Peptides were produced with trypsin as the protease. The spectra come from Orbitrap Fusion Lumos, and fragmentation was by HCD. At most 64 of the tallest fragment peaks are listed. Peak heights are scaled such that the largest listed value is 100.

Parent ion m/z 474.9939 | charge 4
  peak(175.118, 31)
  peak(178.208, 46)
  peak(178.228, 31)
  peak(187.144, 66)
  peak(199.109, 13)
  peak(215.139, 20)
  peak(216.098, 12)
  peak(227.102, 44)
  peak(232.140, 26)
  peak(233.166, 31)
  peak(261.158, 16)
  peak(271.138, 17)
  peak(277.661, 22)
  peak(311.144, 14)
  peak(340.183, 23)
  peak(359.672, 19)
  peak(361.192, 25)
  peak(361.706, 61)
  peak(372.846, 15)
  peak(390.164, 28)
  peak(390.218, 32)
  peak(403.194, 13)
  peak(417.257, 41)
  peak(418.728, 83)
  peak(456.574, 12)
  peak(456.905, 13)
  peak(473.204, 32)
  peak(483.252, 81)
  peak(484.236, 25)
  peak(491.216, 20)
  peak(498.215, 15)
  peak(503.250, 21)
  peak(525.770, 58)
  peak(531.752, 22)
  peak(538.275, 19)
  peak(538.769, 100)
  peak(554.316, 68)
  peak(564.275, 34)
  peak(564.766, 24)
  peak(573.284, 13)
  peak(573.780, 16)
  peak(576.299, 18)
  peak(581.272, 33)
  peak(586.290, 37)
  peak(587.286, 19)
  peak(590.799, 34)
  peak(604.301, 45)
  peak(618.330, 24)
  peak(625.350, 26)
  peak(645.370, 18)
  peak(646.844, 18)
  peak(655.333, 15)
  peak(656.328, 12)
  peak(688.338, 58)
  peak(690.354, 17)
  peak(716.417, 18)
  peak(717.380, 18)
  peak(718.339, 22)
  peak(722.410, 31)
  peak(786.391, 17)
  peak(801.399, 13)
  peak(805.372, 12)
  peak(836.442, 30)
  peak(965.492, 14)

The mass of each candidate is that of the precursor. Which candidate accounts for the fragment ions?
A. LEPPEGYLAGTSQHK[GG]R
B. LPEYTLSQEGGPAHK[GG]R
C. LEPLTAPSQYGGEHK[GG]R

B, i.e. LPEYTLSQEGGPAHK[GG]R.

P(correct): 0.99
Interpreted peaks: y1 at 175.118; internal TL-CO at 187.144; internal PE-CO at 199.109; internal TL at 215.139; internal SQ at 216.098; internal PE at 227.102; y3 2+ at 277.661; b3 at 340.183; y5 2+ at 361.706; internal PEY at 390.164; y6 2+ at 390.218; y2 at 417.257; y7 2+ at 418.728; y8 2+ at 483.252; internal PEYT at 491.216; b4 at 503.250; y9-H2O 2+ at 538.275; y9-NH3 2+ at 538.769; y3 at 554.316; a5 at 576.299; b5-H2O at 586.290; y10 2+ at 590.799; b5 at 604.301; y4 at 625.350; b6 at 717.380; y5 at 722.410; b7-H2O at 786.391; y7 at 836.442; y8 at 965.492